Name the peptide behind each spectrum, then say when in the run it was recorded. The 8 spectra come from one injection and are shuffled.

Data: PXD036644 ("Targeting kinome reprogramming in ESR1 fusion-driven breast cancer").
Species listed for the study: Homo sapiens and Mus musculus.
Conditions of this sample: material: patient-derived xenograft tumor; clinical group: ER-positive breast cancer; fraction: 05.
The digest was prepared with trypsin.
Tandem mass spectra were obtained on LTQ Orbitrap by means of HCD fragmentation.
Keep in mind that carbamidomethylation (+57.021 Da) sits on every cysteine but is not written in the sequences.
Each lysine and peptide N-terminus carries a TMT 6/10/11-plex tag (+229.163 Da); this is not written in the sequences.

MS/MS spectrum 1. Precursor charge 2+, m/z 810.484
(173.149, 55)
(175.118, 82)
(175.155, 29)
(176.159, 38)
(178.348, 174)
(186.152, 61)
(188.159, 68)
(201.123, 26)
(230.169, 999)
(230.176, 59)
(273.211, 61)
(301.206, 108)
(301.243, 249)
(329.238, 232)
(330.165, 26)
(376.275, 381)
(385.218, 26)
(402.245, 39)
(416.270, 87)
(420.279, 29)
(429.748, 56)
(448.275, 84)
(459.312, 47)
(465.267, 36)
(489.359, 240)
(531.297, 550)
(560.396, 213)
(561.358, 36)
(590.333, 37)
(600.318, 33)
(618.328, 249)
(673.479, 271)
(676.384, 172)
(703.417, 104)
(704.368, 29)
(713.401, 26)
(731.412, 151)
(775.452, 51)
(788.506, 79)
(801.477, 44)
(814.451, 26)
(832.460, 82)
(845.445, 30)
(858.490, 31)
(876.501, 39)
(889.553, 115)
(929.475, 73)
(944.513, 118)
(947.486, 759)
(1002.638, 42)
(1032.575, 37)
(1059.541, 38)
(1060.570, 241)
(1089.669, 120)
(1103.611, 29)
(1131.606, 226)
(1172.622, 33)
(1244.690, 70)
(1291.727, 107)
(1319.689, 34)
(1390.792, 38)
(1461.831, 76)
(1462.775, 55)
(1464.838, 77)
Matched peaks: 376.275 [y1], 489.359 [y2], 560.396 [y3], 673.479 [y4], 788.506 [y5], 889.553 [y6], 1002.638 [y7], 1089.669 [y8], 1291.727 [y10], 329.238 [b1], 416.270 [b2], 531.297 [b3], 618.328 [b4], 731.412 [b5], 832.460 [b6], 947.486 [b7], 1060.570 [b8], 1131.606 [b9], 1244.690 [b10], 600.318 [b4-H2O], 713.401 [b5-H2O], 814.451 [b6-H2O], 929.475 [b7-H2O], 301.243 [a1], 590.333 [a4], 703.417 [a5], 1032.575 [a8], 1103.611 [a9], 801.477 [precursor-H2O++], 201.123 [int SL], 330.165 [int LTD], 230.169 [cleaved tag]
Proposed sequence: VSDSLTDLALK
Confidence: almost certain
Apparently also in the isolation window: AFIDVTAAAENIR, charge 2, m/z 810.45; its peaks: 175.118 [y1], 402.245 [y3], 448.275 [b2], 561.358 [b3], 676.384 [b4], 775.452 [b5], 845.445 [y8], 876.501 [b6], 944.513 [y9], 1059.541 [y10], 1172.622 [y11], 1319.689 [y12]
RT (min): 77.9

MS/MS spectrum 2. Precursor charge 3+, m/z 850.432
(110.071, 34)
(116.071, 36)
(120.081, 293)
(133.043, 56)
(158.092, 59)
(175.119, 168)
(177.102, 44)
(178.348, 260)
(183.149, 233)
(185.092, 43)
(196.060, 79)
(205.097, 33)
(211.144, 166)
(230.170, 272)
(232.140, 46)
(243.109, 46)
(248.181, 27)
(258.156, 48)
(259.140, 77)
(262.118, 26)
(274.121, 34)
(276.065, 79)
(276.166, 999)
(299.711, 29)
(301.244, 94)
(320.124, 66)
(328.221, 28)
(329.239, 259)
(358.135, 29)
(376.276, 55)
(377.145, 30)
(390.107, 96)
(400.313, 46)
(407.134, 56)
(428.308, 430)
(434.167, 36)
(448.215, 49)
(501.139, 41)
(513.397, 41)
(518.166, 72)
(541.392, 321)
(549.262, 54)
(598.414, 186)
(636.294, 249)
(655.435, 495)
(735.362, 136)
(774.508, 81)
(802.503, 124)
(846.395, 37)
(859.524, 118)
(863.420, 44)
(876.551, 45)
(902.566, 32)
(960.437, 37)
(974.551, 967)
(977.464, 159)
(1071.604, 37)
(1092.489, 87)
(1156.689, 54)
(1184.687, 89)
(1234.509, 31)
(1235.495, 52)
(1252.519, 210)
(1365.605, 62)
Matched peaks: 175.119 [y1], 276.166 [y2], 448.215 [y4], 549.262 [y5], 636.294 [y6], 735.362 [y7], 863.420 [y8], 977.464 [y9], 1092.489 [y10], 1252.519 [y11], 1365.605 [y12], 329.239 [b1], 428.308 [b2], 541.392 [b3], 598.414 [b4], 655.435 [b5], 802.503 [b6], 859.524 [b7], 974.551 [b8], 1071.604 [b9], 1184.687 [b10], 158.092 [y1-NH3], 258.156 [y2-H2O], 259.140 [y2-NH3], 846.395 [y8-NH3], 960.437 [y9-NH3], 1234.509 [y11-H2O], 1235.495 [y11-NH3], 301.244 [a1], 400.313 [a2], 513.397 [a3], 774.508 [a6], 1156.689 [a10], 177.102 [int GF-CO], 183.149 [int PL-CO], 205.097 [int GF], 211.144 [int PL], 243.109 [int NQ], 262.118 [int GGF], 274.121 [int IC], 276.065 [int CD], 320.124 [int FGD], 358.135 [int DNQ], 377.145 [int GFGD], 390.107 [int CDN], 518.166 [int CDNQ], 120.081 [F immonium], 133.043 [C(cam) immonium], 230.170 [cleaved tag]
Proposed sequence: VVIGGFGDPLICDNQVSTGDTR
Confidence: almost certain
RT (min): 87.0

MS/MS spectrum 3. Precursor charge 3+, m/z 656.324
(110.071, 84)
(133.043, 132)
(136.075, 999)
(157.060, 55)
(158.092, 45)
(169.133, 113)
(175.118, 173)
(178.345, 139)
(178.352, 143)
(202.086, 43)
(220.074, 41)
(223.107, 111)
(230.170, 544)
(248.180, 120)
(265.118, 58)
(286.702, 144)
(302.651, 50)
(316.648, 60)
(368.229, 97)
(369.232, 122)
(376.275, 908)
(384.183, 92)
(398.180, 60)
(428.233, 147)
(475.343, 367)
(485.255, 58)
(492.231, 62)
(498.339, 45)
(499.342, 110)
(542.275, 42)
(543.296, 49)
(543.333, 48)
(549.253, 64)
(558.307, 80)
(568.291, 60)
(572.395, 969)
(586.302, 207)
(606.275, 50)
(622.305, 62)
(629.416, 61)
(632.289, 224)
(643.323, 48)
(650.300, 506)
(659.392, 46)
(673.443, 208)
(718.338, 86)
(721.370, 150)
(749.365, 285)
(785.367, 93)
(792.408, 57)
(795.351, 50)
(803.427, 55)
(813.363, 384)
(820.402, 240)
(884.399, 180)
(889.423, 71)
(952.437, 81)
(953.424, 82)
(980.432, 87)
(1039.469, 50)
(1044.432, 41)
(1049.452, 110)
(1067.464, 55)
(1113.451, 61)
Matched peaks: 376.275 [y1], 475.343 [y2], 572.395 [y3], 286.702 [y3++], 673.443 [y4], 492.231 [b2], 549.253 [b3], 650.300 [b4], 813.363 [b5], 884.399 [b6], 1044.432 [b7], 428.233 [b2-CH4SO], 485.255 [b3-CH4SO], 586.302 [b4-CH4SO], 632.289 [b4-H2O], 749.365 [b5-CH4SO], 795.351 [b5-H2O], 820.402 [b6-CH4SO], 980.432 [b7-CH4SO], 1067.464 [b8-CH4SO], 1113.451 [b8-H2O], 622.305 [a4], 785.367 [a5], 265.118 [int TY], 133.043 [C(cam) immonium], 136.075 [Y immonium], 230.170 [cleaved tag]
Proposed sequence: M(ox)DGTYACSYTPVK
Confidence: almost certain
RT (min): 46.7

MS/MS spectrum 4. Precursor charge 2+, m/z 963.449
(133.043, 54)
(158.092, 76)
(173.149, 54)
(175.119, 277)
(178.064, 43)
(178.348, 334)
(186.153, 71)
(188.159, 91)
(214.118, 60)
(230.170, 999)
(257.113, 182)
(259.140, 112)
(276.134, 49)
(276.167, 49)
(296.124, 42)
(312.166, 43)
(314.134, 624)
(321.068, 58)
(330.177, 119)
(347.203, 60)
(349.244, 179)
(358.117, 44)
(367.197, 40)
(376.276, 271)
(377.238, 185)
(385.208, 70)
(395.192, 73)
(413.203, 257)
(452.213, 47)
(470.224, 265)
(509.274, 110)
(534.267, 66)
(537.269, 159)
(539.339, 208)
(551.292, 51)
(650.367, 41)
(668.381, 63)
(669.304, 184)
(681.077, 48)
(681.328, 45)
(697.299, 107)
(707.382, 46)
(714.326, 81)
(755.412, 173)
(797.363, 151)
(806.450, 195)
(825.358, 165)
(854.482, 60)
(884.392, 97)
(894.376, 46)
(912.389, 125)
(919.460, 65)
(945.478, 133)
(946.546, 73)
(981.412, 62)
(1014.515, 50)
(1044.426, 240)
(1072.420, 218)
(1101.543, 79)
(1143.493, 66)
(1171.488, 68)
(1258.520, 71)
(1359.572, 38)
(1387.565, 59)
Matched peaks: 376.276 [y1], 539.339 [y2], 668.381 [y3], 755.412 [y4], 854.482 [y5], 1014.515 [y6], 1101.543 [y7], 377.238 [b1], 537.269 [b2], 697.299 [b3], 825.358 [b4], 912.389 [b5], 1072.420 [b6], 1171.488 [b7], 1258.520 [b8], 1387.565 [b9], 650.367 [y3-H2O], 894.376 [b5-H2O], 349.244 [a1], 509.274 [a2], 669.304 [a3], 797.363 [a4], 884.392 [a5], 1044.426 [a6], 1143.493 [a7], 1359.572 [a9], 133.043 [C(cam) immonium], 230.170 [cleaved tag]
Proposed sequence: FCCQSCVSEYK
Confidence: almost certain
RT (min): 49.8

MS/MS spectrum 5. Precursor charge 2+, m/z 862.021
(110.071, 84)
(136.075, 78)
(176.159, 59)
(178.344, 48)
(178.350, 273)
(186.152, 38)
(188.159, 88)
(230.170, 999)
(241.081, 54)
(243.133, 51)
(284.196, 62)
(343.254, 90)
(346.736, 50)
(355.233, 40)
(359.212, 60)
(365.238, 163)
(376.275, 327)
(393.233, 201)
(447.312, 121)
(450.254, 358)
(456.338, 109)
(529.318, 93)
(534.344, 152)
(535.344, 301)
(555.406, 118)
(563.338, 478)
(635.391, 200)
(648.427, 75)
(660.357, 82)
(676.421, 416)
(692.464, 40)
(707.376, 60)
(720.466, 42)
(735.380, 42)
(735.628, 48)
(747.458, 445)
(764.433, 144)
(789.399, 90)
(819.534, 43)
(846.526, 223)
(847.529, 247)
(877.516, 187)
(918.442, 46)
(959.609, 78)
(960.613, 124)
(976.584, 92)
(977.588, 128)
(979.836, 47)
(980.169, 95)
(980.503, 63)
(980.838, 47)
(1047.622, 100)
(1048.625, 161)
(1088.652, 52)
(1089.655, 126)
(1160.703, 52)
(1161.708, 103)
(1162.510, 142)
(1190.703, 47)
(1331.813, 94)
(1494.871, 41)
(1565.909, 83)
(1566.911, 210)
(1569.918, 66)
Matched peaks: 376.275 [y1], 447.312 [y2], 534.344 [y3], 635.391 [y4], 764.433 [y5], 877.516 [y6], 976.584 [y7], 1047.622 [y8], 1160.703 [y9], 393.233 [b1], 450.254 [b2], 563.338 [b3], 676.421 [b4], 747.458 [b5], 846.526 [b6], 959.609 [b7], 1088.652 [b8], 365.238 [a1], 535.344 [a3], 648.427 [a4], 243.133 [int LE], 284.196 [int GLL], 355.233 [int GLLA], 136.075 [Y immonium], 230.170 [cleaved tag]
Proposed sequence: YGLLAVLETSAK
Confidence: almost certain
RT (min): 98.1

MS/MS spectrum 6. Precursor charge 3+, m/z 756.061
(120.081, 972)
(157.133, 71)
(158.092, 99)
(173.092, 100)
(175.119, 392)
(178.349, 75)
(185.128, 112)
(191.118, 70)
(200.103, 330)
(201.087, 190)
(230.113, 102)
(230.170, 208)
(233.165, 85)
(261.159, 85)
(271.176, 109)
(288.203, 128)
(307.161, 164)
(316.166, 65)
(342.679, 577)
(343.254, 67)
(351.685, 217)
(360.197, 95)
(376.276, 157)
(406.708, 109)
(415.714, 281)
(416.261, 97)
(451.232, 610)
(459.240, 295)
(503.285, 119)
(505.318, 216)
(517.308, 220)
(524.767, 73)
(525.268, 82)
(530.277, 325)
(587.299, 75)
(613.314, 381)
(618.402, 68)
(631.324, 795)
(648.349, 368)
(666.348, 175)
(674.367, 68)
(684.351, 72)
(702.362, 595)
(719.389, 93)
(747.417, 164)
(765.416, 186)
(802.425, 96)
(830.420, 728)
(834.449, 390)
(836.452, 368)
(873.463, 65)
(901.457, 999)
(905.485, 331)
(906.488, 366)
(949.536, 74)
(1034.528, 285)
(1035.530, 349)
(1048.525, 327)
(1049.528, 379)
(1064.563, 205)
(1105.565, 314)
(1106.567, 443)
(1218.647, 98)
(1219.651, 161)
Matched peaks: 175.119 [y1], 288.203 [y2], 416.261 [y3], 517.308 [y4], 648.349 [y5], 747.417 [y6], 834.449 [y7], 905.485 [y8], 1034.528 [y9], 1105.565 [y10], 1218.647 [y11], 459.240 [b2], 530.277 [b3], 631.324 [b4], 702.362 [b5], 830.420 [b6], 901.457 [b7], 1048.525 [b8], 158.092 [y1-NH3], 271.176 [y2-NH3], 316.166 [y5-NH3++], 613.314 [b4-H2O], 684.351 [b5-H2O], 674.367 [a5], 802.425 [a6], 873.463 [a7], 157.133 [int LA-CO], 173.092 [int AT], 185.128 [int LA], 200.103 [int AQ], 201.087 [int AE], 230.113 [int TQ], 233.165 [int FL-CO], 261.159 [int FL], 120.081 [F immonium], 230.170 [cleaved tag], 906.488 [y8 13C], 1035.530 [y9 13C], 1049.528 [b8 13C]
Proposed sequence: NDATAQAFLAEASVMTQLR
Confidence: almost certain
RT (min): 98.2

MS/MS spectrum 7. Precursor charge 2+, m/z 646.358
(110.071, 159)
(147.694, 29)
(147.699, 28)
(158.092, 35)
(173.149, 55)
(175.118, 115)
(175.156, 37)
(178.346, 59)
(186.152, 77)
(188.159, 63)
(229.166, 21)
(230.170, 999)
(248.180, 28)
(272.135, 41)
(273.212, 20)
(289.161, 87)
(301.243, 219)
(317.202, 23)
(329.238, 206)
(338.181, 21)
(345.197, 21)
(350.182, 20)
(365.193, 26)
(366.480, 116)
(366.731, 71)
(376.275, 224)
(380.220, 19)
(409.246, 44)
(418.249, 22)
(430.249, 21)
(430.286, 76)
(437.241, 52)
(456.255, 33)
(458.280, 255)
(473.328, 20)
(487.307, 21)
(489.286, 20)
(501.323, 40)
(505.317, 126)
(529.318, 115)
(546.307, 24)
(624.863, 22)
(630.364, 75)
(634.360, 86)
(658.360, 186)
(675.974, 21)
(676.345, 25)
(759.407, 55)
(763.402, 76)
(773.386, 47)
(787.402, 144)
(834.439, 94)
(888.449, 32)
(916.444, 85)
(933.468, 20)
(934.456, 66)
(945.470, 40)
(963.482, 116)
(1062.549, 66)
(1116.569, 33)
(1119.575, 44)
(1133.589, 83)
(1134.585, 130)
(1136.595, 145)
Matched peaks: 376.275 [y1], 505.317 [y2], 634.360 [y3], 763.402 [y4], 834.439 [y5], 963.482 [y6], 329.238 [b1], 458.280 [b2], 529.318 [b3], 658.360 [b4], 787.402 [b5], 916.444 [b6], 487.307 [y2-H2O], 945.470 [y6-H2O], 301.243 [a1], 430.286 [a2], 501.323 [a3], 630.364 [a4], 759.407 [a5], 888.449 [a6], 230.170 [cleaved tag]
Proposed sequence: VEAEEEK
Confidence: almost certain
RT (min): 31.6

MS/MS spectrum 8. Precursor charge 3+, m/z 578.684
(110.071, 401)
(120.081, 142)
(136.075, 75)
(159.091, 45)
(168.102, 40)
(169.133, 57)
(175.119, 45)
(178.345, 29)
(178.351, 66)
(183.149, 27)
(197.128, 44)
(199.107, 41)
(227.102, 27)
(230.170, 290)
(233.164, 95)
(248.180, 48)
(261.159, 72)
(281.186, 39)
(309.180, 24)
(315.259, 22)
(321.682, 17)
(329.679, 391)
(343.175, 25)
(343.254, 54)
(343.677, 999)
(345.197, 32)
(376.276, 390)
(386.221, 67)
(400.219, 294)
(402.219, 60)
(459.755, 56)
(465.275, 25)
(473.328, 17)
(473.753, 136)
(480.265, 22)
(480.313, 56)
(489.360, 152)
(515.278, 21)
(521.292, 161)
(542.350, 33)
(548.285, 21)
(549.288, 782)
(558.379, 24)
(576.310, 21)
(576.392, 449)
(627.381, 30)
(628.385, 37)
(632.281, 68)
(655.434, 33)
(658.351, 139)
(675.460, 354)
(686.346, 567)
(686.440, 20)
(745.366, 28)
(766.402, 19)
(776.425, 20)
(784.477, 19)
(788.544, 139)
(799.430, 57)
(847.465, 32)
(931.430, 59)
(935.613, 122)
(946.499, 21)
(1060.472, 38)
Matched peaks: 376.276 [y1], 489.360 [y2], 576.392 [y3], 675.460 [y4], 788.544 [y5], 935.613 [y6], 345.197 [b1], 402.219 [b2], 549.288 [b3], 686.346 [b4], 343.677 [b4++], 799.430 [b5], 400.219 [b5++], 946.499 [b6], 473.753 [b6++], 558.379 [y3-H2O], 521.292 [a3], 658.351 [a4], 233.164 [int IF-CO], 261.159 [int IF], 110.071 [H immonium], 120.081 [F immonium], 230.170 [cleaved tag]
Proposed sequence: DGFHIFIVSIK
Confidence: almost certain
RT (min): 89.8